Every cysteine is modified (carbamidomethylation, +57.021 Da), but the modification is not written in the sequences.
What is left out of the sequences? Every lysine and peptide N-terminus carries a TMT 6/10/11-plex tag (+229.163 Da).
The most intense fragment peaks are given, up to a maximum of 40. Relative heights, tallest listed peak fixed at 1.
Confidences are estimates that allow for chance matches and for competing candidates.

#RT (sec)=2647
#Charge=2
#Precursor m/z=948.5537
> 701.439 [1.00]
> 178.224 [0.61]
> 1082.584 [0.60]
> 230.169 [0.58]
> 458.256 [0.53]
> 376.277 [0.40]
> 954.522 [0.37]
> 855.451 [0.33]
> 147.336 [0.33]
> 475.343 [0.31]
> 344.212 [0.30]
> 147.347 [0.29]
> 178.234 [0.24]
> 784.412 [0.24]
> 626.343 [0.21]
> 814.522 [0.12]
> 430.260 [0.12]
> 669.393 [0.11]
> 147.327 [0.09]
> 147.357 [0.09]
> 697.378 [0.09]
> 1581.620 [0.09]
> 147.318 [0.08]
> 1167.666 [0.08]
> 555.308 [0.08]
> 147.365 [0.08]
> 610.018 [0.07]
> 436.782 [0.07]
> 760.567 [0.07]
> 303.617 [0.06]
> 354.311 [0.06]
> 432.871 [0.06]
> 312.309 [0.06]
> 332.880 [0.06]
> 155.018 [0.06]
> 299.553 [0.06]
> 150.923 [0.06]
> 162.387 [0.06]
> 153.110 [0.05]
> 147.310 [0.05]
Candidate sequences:
#1 NNPAASAVQIPEVK | very high, 99%
Calculated mass: 1895.0882 Da; Backbone bonds with an ion: 12 of 13; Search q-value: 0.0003; Source protein: Zinc finger RNA-binding protein (Zfr, Q562A2); Precursor neutral mass: 1895.093 Da
Matched peaks: 230.169 is whole tag, 344.212 is b1, 376.277 is y1, 430.260 is a2, 458.256 is b2, 475.343 is y2, 555.308 is b3, 626.343 is b4, 697.378 is b5, 701.439 is y4, 784.412 is b6, 814.522 is y5, 855.451 is b7, 954.522 is b8, 1082.584 is b9

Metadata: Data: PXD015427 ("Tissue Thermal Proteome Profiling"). The origin of the sample is Rattus norvegicus. The proteins had been digested by trypsin. Mass spectrometer: Q Exactive. Fragmentation method: HCD.